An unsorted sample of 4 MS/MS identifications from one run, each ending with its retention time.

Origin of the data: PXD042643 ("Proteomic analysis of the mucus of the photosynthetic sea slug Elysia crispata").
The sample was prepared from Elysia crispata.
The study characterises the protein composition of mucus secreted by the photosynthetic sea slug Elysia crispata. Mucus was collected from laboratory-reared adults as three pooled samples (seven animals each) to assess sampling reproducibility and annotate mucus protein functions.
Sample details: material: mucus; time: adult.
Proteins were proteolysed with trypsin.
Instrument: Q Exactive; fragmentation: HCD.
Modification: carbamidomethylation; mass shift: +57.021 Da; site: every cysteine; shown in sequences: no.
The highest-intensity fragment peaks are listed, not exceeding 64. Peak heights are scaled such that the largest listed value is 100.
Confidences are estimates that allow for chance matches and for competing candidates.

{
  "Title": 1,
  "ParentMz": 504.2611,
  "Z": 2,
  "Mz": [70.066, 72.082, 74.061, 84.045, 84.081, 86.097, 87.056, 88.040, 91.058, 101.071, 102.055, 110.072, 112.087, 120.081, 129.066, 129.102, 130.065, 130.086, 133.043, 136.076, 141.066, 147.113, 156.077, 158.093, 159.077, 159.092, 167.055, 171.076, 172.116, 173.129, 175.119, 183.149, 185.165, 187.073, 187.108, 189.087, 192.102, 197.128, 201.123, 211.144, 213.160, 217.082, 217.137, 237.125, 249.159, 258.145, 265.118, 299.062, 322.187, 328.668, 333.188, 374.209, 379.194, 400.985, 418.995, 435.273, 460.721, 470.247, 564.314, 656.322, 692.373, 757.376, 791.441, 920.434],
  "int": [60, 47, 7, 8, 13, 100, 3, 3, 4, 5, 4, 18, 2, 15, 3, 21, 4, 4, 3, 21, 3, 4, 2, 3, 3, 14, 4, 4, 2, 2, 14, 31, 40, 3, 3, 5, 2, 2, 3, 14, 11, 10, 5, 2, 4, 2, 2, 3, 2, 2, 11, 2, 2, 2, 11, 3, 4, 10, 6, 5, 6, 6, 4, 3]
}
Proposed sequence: TDVQEIFR
Confidence in the match: firm, 99%
Peak annotations: imm V 72.08 | a1 74.06 | imm E-H2O 84.05 | imm L/I 86.10 | imm D 88.04 | imm Q 101.07 | imm E 102.06 | imm R-NH3 112.09 | imm F 120.08 | y1-NH3 158.09 | y1 175.12 | a2 189.09 | b2 217.08 | y2 322.19 | y3 435.27 | y4 564.31 | y5 692.37 | y6 791.44
tR = 37.3 min

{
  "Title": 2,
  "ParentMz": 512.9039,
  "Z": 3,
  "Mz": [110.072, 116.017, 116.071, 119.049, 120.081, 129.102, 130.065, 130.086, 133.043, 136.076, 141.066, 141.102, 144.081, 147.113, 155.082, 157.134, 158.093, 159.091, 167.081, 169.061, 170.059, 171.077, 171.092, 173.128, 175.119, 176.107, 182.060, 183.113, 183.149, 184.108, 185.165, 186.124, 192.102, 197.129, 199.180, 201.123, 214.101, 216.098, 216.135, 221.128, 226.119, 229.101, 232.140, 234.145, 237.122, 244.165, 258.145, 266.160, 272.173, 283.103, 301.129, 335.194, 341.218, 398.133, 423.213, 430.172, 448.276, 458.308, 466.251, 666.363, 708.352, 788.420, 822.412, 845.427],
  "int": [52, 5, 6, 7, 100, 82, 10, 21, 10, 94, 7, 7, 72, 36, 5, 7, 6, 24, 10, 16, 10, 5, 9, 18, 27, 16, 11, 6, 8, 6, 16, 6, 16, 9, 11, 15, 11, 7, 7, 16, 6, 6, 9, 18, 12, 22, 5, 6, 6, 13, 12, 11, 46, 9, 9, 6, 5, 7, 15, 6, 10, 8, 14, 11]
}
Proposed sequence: EGNDLYHEMITSK
Confidence in the match: firm, 99%
Peak annotations: imm H 110.07 | y1-H2O 129.10 | y1-NH3 130.09 | imm Y 136.08 | y1 147.11 | y3-H2O²⁺ 159.09 | b2-H2O 169.06 | y2-H2O 216.14 | y2 234.15 | b3-H2O 283.10 | y3 335.19 | b4-H2O 398.13 | y7²⁺ 423.21 | YHE internal 430.17 | y4 448.28 | y6 708.35 | y7 845.43
tR = 35.2 min

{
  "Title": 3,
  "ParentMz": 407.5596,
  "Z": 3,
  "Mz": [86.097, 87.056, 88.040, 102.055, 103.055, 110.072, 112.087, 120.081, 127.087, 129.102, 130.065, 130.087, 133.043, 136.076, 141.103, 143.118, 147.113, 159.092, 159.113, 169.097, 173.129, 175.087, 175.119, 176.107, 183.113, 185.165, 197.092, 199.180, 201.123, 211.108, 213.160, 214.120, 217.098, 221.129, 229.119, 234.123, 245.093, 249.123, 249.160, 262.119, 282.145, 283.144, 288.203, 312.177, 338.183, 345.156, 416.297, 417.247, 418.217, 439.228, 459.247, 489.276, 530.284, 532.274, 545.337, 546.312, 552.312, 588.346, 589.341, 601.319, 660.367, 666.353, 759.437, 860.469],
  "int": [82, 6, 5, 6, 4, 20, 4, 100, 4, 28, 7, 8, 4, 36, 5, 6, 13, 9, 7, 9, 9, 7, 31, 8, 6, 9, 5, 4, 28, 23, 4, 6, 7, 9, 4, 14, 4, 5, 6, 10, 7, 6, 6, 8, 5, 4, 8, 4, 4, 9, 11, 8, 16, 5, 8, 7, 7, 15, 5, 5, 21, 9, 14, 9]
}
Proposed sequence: VNFTVDEIRK
Confidence in the match: firm, 99%
Peak annotations: imm L/I 86.10 | imm N 87.06 | imm D 88.04 | imm E 102.06 | imm R-NH3 112.09 | imm F 120.08 | y1-H2O 129.10 | y1-NH3 130.09 | y1 147.11 | b2-NH3 197.09 | b2 214.12 | y3 416.30 | y4 545.34 | y5 660.37 | y6 759.44
tR = 29.8 min

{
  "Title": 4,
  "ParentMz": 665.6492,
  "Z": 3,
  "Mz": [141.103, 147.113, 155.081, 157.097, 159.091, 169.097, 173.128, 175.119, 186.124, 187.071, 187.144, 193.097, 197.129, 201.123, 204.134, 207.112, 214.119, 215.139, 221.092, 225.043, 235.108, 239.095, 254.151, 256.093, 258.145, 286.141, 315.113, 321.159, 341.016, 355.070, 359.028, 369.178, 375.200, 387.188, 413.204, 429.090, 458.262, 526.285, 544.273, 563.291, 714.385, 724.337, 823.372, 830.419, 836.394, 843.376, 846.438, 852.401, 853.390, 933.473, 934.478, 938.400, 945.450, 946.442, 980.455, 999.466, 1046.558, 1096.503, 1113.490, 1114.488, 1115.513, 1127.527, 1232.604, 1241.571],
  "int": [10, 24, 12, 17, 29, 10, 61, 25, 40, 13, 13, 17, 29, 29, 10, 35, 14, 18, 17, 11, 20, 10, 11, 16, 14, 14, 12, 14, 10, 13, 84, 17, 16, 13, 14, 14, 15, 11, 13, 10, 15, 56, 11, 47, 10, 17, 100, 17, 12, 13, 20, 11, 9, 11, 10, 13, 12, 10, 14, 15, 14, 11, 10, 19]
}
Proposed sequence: SLGYAYVNFQQPHDAER
Confidence in the match: firm, 99%
Peak annotations: a2 173.13 | y1 175.12 | b2 201.12 | b3 258.15 | y3 375.20 | y6 724.34 | y7 852.40 | y16-H2O²⁺ 945.45 | y8 980.46 | y9 1127.53 | y10 1241.57
tR = 40.8 min